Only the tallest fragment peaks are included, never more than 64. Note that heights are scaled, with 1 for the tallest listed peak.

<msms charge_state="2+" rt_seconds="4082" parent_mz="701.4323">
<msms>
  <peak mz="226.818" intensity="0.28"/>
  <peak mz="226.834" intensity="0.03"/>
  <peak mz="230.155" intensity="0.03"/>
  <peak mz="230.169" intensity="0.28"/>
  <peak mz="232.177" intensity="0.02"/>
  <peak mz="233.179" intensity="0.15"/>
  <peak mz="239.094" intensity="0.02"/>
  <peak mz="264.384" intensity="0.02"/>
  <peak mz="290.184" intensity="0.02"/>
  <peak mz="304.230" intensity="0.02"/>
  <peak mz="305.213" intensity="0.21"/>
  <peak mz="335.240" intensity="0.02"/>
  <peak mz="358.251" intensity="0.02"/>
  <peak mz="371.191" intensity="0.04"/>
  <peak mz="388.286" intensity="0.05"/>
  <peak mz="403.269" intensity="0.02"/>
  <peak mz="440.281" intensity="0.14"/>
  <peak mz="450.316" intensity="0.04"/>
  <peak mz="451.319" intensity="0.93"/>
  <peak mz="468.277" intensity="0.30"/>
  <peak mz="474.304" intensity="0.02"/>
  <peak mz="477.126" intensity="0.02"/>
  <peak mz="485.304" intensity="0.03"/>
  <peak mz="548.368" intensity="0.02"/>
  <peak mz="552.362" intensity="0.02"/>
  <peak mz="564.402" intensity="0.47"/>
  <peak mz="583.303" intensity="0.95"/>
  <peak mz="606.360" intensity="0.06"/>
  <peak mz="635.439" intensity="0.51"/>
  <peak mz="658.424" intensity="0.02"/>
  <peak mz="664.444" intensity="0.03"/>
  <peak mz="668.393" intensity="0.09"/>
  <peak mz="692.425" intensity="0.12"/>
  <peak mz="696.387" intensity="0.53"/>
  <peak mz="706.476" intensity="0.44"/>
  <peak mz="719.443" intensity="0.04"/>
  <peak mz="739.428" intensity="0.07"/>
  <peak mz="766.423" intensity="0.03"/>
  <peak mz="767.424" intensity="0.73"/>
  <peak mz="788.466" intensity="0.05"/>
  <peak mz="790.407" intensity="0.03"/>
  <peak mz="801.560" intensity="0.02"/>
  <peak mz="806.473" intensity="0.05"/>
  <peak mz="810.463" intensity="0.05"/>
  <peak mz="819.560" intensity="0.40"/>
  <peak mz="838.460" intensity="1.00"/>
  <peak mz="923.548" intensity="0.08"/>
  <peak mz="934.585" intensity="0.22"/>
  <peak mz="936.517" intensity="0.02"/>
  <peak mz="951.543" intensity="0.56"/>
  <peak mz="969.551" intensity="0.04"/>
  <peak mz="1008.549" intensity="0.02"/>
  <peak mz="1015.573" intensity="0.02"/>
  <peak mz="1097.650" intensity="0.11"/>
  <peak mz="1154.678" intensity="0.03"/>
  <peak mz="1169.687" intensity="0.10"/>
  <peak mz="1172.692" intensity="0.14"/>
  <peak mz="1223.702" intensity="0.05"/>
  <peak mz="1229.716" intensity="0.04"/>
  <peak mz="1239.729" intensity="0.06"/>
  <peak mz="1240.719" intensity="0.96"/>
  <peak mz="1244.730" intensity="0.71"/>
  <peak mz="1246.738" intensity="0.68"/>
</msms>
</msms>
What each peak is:
| m/z | ion |
|---|---|
| 838.460 | b5 |
| 583.303 | b2 |
| 451.319 | y1 |
| 767.424 | b4 |
| 951.543 | b6 |
| 696.387 | b3 |
| 635.439 | y3 |
| 564.402 | y2 |
| 706.476 | y4 |
| 819.560 | y5 |
| 468.277 | b1 |
| 934.585 | y6 |
| 305.213 | cleaved tag |
| 440.281 | a1 |
| 692.425 | precursor-18^2+ |
| 668.393 | a3 |
| 923.548 | a6 |
| 739.428 | a4 |
| 810.463 | a5 |
| 371.191 | internal DLAA |
Peptide: (tmtpro)-YDLAAIK(tmtpro)
Certainty: almost certain
Modifications: a TMTpro tag on the N-terminus and a TMTpro tag on K7
Monoisotopic mass: 1400.8524 Da
Precursor error: -1.7 ppm
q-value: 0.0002
Protein's organism: Bdellovibrio bacteriovorus
Precursor neutral mass: 1400.850 Da
Order not shown by the fragments: none

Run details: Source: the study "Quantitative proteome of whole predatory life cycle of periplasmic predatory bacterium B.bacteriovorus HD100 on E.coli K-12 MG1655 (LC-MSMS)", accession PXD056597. Sample organism: Bdellovibrio bacteriovorus HD100. Experimental condition: strain: HD100 and K-12 MG1655; material: cell pellet; genotype: wild type; medium: Ca/HEPES buffer. enzyme=trypsin. The experiment used Orbitrap Fusion Lumos as its mass spectrometer.